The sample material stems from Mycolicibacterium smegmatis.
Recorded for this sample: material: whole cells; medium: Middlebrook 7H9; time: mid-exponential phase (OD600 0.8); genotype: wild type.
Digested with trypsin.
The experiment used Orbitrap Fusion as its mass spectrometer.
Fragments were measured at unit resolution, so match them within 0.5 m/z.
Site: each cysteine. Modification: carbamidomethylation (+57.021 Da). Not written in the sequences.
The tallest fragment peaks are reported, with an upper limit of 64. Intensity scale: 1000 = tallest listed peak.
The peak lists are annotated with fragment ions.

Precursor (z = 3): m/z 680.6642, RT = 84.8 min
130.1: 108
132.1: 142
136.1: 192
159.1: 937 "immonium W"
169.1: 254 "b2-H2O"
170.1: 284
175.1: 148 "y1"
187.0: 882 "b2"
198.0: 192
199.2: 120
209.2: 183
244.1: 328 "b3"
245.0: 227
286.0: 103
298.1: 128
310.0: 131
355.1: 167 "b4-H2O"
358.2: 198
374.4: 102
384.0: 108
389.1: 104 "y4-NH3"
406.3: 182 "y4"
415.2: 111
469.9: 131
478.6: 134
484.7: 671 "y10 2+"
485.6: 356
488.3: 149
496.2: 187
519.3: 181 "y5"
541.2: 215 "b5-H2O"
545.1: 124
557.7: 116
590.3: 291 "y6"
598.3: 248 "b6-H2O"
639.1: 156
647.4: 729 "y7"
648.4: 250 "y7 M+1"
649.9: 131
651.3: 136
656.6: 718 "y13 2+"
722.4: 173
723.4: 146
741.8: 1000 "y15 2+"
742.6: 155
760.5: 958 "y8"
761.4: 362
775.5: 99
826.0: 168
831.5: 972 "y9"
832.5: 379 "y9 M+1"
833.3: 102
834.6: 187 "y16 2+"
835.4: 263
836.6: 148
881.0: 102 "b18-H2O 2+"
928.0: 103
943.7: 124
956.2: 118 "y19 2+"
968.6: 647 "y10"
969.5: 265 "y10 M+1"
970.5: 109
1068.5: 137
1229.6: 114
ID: EGGEWGLDEVHALGALSGSR
How sure: 0.99
Mods: none
Calculated monoisotopic mass: 2038.9708 Da
Precursor error: -0.0 ppm
Intensity explained: 64%
Backbone bonds with an ion: 14 of 19
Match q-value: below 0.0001
Order not fixed by the main ion series: G6-L7, D8-V10, S17-S19